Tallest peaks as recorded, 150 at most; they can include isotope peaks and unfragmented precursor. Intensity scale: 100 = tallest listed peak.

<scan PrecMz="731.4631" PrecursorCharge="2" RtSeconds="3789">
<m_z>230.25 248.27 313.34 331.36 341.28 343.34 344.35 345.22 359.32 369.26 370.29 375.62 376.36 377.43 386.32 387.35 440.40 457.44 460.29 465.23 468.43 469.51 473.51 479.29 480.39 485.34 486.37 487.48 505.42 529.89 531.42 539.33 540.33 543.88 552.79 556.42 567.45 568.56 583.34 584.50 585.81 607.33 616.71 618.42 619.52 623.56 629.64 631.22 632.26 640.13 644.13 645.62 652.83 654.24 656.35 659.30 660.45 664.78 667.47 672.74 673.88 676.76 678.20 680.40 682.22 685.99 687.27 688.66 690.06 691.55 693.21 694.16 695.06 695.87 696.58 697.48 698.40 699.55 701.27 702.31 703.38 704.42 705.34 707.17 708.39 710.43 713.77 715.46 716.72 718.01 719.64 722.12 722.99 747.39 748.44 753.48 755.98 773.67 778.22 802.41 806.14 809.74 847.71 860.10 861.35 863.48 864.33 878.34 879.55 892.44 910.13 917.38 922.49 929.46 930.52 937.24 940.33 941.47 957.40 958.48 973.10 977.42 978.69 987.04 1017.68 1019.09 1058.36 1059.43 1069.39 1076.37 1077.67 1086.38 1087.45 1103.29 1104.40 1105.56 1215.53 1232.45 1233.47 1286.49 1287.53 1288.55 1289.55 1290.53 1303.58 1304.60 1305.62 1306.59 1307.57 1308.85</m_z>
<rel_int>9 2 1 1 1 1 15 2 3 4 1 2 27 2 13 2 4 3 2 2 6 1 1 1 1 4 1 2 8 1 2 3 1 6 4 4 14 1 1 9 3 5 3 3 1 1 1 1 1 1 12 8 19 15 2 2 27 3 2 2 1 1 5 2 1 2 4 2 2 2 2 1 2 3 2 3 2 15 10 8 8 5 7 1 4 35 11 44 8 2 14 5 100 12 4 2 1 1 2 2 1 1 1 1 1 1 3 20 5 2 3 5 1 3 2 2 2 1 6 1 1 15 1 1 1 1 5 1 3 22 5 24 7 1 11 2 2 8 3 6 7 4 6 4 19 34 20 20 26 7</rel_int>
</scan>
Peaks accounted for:
* 376.36 = y1
* 618.42 = y3
* 715.46 = y4
* 878.34 = y5
* 977.42 = y6
* 1076.37 = y7
* 386.32 = b1
* 485.34 = b2
* 584.50 = b3
* 747.39 = b4
* 957.40 = b6
* 1086.38 = b7
* 697.48 = y4-H2O
* 567.45 = b3-NH3
* 1069.39 = b7-NH3
* 556.42 = a3
* 929.46 = a6
* 377.43 = y1 M+1
* 387.35 = b1 M+1
* 486.37 = b2 M+1
* 568.56 = b3-NH3 M+1
* 619.52 = y3 M+1
* 698.40 = y4-H2O M+1
* 748.44 = b4 M+1
* 958.48 = b6 M+1
* 1087.45 = b7 M+1
Suggested sequence: (tmt)-RVVYPLEK(tmt) [0.99]
PTMs: a TMT 6/10/11-plex tag on the N-terminus and a TMT 6/10/11-plex tag on K8
Monoisotopic mass: 1460.9121 Da
Precursor error: -0.3 ppm
Matched intensity: 26%
Bond coverage: 7 of 7
Protein match: H/ACA ribonucleoprotein complex subunit DKC1 (DKC1, O60832)
Residues: 284-291
Species: Homo sapiens
Measured neutral mass: 1460.912 Da
Order taken from the database: none

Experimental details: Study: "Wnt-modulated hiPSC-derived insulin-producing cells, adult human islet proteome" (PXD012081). The material is from Homo sapiens. Conditions of this sample: run type: fraction series; material: hiPSC-derived pancreatic endocrine cells and adult pancreatic islets (mixed in TMT pool); extract: basic pH reversed-phase peptide fraction. The peptides result from digestion with trypsin. Recorded with CID fragmentation (instrument: Orbitrap Fusion). Fragment tolerance: 0.5 m/z.